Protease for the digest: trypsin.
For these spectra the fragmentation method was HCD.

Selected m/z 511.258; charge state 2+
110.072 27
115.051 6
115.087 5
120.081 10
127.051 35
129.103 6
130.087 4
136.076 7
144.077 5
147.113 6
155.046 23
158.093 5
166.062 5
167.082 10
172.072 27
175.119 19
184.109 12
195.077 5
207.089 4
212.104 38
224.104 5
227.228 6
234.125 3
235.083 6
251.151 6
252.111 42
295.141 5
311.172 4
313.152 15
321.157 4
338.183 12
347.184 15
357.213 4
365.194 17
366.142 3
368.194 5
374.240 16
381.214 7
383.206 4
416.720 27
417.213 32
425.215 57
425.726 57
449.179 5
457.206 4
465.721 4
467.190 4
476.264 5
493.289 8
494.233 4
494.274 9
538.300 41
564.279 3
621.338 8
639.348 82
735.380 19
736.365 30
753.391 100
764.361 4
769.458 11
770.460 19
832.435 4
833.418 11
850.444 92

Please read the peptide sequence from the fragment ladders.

The precursor ion at m/z 511.258 carries charge 2+, so its neutral mass is 1020.501 Da.

We read the y series from the C-terminus, starting from water plus a proton (19.018):
y1 175.119: +156.101 = R
y2 338.183: +163.064 = Y
y3 425.215: +87.032 = S
y4 538.300: +113.085 = L/I
y5 639.348: +101.048 = T
y6 753.391: +114.043 = N
y7 850.444: +97.053 = P
Step from the final y ion to the whole peptide (MH+): 171.06 = perhaps G + N (order unknown)

So far the sequence reads [171.06]PNTLSYR, with masses in place of the unread parts. Any L could be I.

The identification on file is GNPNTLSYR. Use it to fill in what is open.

GN accounts for the 171.06 gap (calc. 171.064).
Peptide mass: 1020.499 Da (calculated).

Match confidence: 0.99
Identified fragments: 753.391 y6+, 850.444 y7+, 639.348 y5+, 425.215 y3+, 425.726 y7++, 538.300 y4+, 212.104 int NP, 417.213 y7-NH3++, 736.365 y6-NH3+, 172.072 b2+, 416.720 y7-H2O++, 155.046 b2-NH3+, 175.119 y1+, 735.380 y6-H2O+, 313.152 int PNT, 184.109 int NP-CO, 338.183 y2+, 833.418 y7-NH3+, 621.338 y5-H2O+, 136.076 immonium Y, 158.093 y1-NH3+, 144.077 a2+, 295.141 int PNT-H2O, 368.194 y6-H2O++, 321.157 y2-NH3+, 832.435 y7-H2O+, 467.190 b5-NH3+, 311.172 y5-H2O++, 366.142 b4-NH3+